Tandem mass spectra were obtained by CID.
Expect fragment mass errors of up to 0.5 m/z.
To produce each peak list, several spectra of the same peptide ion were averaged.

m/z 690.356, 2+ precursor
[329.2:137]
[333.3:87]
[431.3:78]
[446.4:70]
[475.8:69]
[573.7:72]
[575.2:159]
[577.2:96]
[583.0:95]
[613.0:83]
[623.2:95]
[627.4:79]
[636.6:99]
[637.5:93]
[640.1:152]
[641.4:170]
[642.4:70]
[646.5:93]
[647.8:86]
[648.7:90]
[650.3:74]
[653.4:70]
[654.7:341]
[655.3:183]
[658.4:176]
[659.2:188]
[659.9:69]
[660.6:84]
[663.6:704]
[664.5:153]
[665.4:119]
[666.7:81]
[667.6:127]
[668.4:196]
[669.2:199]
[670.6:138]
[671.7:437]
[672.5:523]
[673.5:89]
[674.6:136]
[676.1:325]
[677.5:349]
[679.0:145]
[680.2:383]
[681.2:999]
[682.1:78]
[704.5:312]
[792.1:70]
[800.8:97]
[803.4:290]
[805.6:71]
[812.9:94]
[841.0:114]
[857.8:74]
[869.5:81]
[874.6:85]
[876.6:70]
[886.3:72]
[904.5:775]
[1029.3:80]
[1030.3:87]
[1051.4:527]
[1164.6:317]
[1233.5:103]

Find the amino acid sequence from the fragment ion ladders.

Neutral mass 1378.697 Da (precursor m/z 690.356, 2+).

y ladder (C-terminus first), start = water + proton (19.018):
y? 333.3: +314.3 = possibly K/Q + W
y? 446.4: +113.1 = L/I
y? 575.2: +128.8 = E
y? 704.5: +129.3 = E
y? 803.4: +98.9 = V
y? 904.5: +101.1 = T
y? 1051.4: +146.9 = F
y? 1164.6: +113.2 = L/I
Interval from the last y ion to the full peptide (MH+): 215.1 = possibly K/Q + S, or N + T

b ladder from the N-terminus, baseline proton = 1.007:
b? 329.2: +328.2 = a gap (residues unknown)
b? 577.2: +248.0 = possibly F + T, or M(+15.99) + T
b? 805.6: +228.4 = possibly D + L/I, or E + V, or M + P, or N + N
b? 1233.5: +427.9 = a gap (residues unknown)
Last b -> MH+ - H2O (whole peptide): 128.2 = K/Q

b 1233.5 plus y 333.3 differs from the neutral mass plus two protons by 186.1 = possibly W, or A + D, or E + G, or S + V

These singly charged ions give only part of the sequence: {215.1}LFTVEEL{186.1}(K/Q). Leu and Ile weigh the same, so both are written L.

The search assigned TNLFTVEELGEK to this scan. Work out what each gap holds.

- TN: calculated 215.091, observed 215.1
- GE: calculated 186.064, observed 186.1
Calculated mass 1378.698 Da; observed 1378.697 Da.

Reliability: 99%
Annotation: b3 329.2, y3 333.3, y4 446.4, y10-H2O^2 573.7, y5 575.2, b5 577.2, y10^2 583.0, y11^2 640.1, b6-H2O 658.4, b6-NH3 659.2, precursor-H2O^2 681.2, y6 704.5, y7 803.4, b7 805.6, y8-H2O 886.3, y8 904.5, y9 1051.4, y10 1164.6, b11 1233.5